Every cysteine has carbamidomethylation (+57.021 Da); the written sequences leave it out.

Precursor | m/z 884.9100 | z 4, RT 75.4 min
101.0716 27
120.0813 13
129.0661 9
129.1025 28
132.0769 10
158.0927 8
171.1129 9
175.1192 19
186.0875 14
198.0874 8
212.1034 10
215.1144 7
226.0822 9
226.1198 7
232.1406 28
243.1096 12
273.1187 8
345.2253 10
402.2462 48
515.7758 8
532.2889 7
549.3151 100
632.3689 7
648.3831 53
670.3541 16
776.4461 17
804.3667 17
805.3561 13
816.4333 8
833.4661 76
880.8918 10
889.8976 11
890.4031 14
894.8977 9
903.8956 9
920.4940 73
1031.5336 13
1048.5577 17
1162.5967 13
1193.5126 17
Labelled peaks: 101.0716 -> imm. Q, 120.0813 -> imm. F, 129.0661 -> int GA, 158.0927 -> y1-NH3+, 171.1129 -> int LG, 175.1192 -> y1+, 186.0875 -> int QG, 215.1144 -> y2-NH3+, 232.1406 -> y2+, 243.1096 -> int NQ, 273.1187 -> int QSG, 345.2253 -> y3+, 402.2462 -> y4+, 515.7758 -> y10-H2O++, 532.2889 -> y5-NH3+, 549.3151 -> y5+, 648.3831 -> y6+, 776.4461 -> y7+, 816.4333 -> y8-NH3+, 833.4661 -> y8+, 920.4940 -> y9+, 1031.5336 -> y10-NH3+, 1048.5577 -> y10+, 1162.5967 -> y11+
Candidate: KLGTDKCDN[+0.9840]SSMSLQMGYTQGANQSGQVFGLGR, very low, 35% or KLGTDKCDNSSMSLQ[+0.9840]MGYTQGANQSGQVFGLGR, very low, 25% or KLGTDKCDNSSMSLQMGYTQ[+0.9840]GANQSGQVFGLGR, very low, 20% or KLGTDKCDNSSMSLQMGYTQGANQSGQVFGLGR picked at isotope +1, very low, 5%
Protein: Calponin-2 (CNN2, Q99439)
Organism: Homo sapiens
Measured neutral mass: 3535.611 Da

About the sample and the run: The sample was prepared from Homo sapiens. The sample: material: peripheral blood mononuclear cells; treatment: untreated control; extract: cytoplasmic proteins; method: LC-MS/MS, Q Exactive. Spectra were acquired by HCD fragmentation.